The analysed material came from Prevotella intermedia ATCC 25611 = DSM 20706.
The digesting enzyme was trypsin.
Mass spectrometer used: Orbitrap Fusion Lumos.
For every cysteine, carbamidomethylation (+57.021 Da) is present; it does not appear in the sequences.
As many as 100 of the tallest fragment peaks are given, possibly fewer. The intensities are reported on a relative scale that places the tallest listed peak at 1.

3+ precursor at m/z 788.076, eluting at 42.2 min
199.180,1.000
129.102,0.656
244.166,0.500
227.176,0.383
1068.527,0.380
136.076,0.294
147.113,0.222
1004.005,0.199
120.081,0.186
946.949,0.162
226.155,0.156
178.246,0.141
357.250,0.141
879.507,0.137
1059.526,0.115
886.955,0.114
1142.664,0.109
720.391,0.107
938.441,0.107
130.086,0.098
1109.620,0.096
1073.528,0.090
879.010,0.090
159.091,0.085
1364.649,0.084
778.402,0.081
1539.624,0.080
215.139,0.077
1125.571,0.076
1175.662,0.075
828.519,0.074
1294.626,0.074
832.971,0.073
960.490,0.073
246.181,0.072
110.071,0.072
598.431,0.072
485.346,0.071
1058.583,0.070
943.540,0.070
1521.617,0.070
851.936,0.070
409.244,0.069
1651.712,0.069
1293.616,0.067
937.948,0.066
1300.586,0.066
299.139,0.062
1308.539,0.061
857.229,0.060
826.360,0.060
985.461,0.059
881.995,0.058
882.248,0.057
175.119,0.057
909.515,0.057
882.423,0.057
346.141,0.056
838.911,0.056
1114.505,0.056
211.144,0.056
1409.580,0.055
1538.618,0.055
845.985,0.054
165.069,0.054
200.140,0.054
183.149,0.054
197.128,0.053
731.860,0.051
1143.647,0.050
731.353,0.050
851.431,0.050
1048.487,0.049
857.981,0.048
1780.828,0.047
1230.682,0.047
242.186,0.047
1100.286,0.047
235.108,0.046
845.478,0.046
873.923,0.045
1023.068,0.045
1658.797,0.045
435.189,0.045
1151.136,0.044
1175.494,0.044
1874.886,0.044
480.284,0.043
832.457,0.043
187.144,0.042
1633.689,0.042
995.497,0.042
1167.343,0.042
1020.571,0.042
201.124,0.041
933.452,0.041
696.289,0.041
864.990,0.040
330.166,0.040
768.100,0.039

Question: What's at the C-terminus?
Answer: Lysine, K.

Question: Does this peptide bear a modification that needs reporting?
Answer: No modification to report.

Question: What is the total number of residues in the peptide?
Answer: Its length is 20 residues.

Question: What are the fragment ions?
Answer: 199.180 = a2, 129.102 = y1-H2O, 244.166 = y2, 227.176 = b2, 1068.527 = y18^2, 147.113 = y1, 1004.005 = y17^2, 120.081 = imm. F, 226.155 = y2-H2O, 357.250 = y3, 1059.526 = y18-H2O^2, 886.955 = y15^2, 720.391 = y12^2, 130.086 = y1-NH3, 215.139 = int(LT), 828.519 = y7, 960.490 = y16^2, 110.071 = imm. H, 598.431 = y5, 485.346 = y4, 851.936 = y14^2 iso1, 211.144 = int(LP), 183.149 = int(LP-CO), 197.128 = int(LT-H2O), 851.431 = y14^2, 242.186 = int(IK), 235.108 = int(SF), 435.189 = int(ESFA), 187.144 = int(LT-CO), 995.497 = y17-NH3^2, 330.166 = int(IES)

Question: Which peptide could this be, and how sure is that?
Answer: LIESFAFDHCSNLTEIKLPK [0.99]
Probable second peptide in the scan: M[+15.9949]QWEDDFQAYVK (2+), giving 246.181 = y2, 409.244 = y3, 480.284 = y4, 985.461 = y8, 1114.505 = y9, 1300.586 = y10